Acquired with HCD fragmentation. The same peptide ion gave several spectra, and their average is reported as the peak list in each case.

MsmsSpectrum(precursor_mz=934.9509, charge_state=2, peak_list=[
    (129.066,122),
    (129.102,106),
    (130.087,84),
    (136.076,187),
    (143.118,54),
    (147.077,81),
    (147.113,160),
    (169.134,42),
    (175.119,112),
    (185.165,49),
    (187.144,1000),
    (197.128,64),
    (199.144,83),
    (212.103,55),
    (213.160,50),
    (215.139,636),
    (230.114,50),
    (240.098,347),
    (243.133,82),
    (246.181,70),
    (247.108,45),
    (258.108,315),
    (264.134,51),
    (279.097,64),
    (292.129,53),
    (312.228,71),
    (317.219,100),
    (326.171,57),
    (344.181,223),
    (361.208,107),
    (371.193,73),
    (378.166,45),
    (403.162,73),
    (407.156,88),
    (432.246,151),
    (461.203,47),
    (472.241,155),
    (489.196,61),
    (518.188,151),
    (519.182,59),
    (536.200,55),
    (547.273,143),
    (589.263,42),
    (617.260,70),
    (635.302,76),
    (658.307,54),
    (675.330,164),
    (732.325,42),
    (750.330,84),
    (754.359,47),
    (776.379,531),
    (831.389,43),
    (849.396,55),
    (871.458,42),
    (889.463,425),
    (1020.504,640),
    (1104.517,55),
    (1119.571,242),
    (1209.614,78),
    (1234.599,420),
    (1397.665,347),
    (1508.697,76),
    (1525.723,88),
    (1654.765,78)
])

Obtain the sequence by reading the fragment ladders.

The precursor ion at m/z 934.9509 carries charge 2+, so its neutral mass is 1867.887 Da.

From a start of water plus a proton (19.018), the y ions read from the C-terminal end:
y1 147.113: +128.095 = K
y2 246.181: +99.068 = V
y3 317.219: +71.038 = A
y4 432.246: +115.027 = D
y5 547.273: +115.027 = D
y6 675.330: +128.057 = Q
y7 776.379: +101.049 = T
y8 889.463: +113.084 = L/I
y9 1020.504: +131.041 = M
y10 1119.571: +99.067 = V
y11 1234.599: +115.028 = D
y12 1397.665: +163.066 = Y
y13 1525.723: +128.058 = Q
y14 1654.765: +129.042 = E
Last y ion to MH+: 214.13 = a gap that could be L/I + T

We read the b series from the N-terminus, starting from a proton (1.007):
b2 215.139: +214.132 = a gap that could be L/I + T
b3 344.181: +129.042 = E
b4 472.241: +128.060 = Q
b5 635.302: +163.061 = Y
b6 750.330: +115.028 = D
b7 849.396: +99.066 = V

Combined: <214.132>EQYDVMLTQDDAVK. These steps give only the mass of each gap. L stands for leucine or isoleucine, which have the same mass.

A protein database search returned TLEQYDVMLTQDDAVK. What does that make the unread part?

214.132 = TL (calculated 214.132)
Peptide mass: 1867.887 Da (calculated).

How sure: 99%
Marked peaks:
187.144: a2
1020.504: y9
215.139: b2
776.379: y7
889.463: y8
1234.599: y11
240.098: internal EQ-H2O
1397.665: y12
258.108: internal EQ
1119.571: y10
344.181: b3
136.076: imm Y
675.330: y6
147.113: y1
472.241: b4
432.246: y4
547.273: y5
129.102: y1-H2O
317.219: y3
1525.723: y13
407.156: internal QYD
750.330: b6
130.087: y1-NH3
243.133: internal LE
1654.765: y14
1508.697: y13-NH3
635.302: b5
371.193: internal LEQ
246.181: y2
197.128: b2-H2O
279.097: internal YD
326.171: b3-H2O
212.103: internal TQ-H2O
536.200: internal EQYD
849.396: b7
658.307: y6-NH3
292.129: internal QY
264.134: internal QY-CO
230.114: internal TQ
754.359: y13-H2O++
378.166: internal YDV
831.389: b7-H2O
732.325: b6-H2O
871.458: y8-H2O